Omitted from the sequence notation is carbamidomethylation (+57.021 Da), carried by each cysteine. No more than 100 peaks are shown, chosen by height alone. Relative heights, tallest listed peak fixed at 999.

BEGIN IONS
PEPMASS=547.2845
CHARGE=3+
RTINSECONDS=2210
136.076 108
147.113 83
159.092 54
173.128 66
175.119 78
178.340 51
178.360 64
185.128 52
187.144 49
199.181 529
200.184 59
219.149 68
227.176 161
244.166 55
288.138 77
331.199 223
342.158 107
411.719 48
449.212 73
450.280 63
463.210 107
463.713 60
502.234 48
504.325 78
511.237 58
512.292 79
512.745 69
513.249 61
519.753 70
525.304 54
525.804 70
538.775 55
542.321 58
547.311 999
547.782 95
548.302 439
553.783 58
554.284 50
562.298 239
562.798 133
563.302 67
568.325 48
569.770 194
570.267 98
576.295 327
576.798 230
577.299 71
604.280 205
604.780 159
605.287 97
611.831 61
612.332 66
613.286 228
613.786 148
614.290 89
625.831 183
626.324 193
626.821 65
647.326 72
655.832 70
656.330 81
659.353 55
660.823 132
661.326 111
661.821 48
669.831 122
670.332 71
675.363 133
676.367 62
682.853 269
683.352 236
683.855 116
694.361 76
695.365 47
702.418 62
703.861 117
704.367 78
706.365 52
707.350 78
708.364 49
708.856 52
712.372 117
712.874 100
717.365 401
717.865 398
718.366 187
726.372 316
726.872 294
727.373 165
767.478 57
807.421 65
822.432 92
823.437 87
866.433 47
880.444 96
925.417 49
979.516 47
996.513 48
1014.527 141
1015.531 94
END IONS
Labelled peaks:
mz,ion
626.32,y6
707.35,y14++
227.18,b2 +II
568.33,b5 +GFH
1014.53,b10
576.30,b11++ +H
625.83,b12++ +V
682.85,b13++ +N
726.37,b14++ +S
669.83,y13-H2O++
996.51,b10-H2O
717.37,b14-H2O++
199.18,a2
342.16,int. GFH
200.18,a2 iso1
576.80,b11++ iso1
577.30,b11++ iso2
670.33,y13-H2O++ iso1
683.35,b13++ iso1
683.86,b13++ iso2
717.87,b14-H2O++ iso1
718.37,b14-H2O++ iso2
726.87,b14++ iso1
727.37,b14++ iso2
1015.53,b10 iso1
Candidates, best first: {"IIGFHGFAGNHVNSIG": "99%"}
Calculated monoisotopic mass: 1638.8267 Da; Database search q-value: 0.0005; From protein: Jacalin-related lectin 34 (JAL34, O04310); Protein positions: 375-390; Protein's organism: Arabidopsis thaliana; Neutral mass: 1638.832 Da; Residues whose order the peaks leave open: G3-H5, G6-N10, I15-G16

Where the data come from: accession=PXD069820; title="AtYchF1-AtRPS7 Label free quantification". The sample under study is from Arabidopsis thaliana. The protease here was trypsin. Acquired on Orbitrap Fusion Lumos with HCD.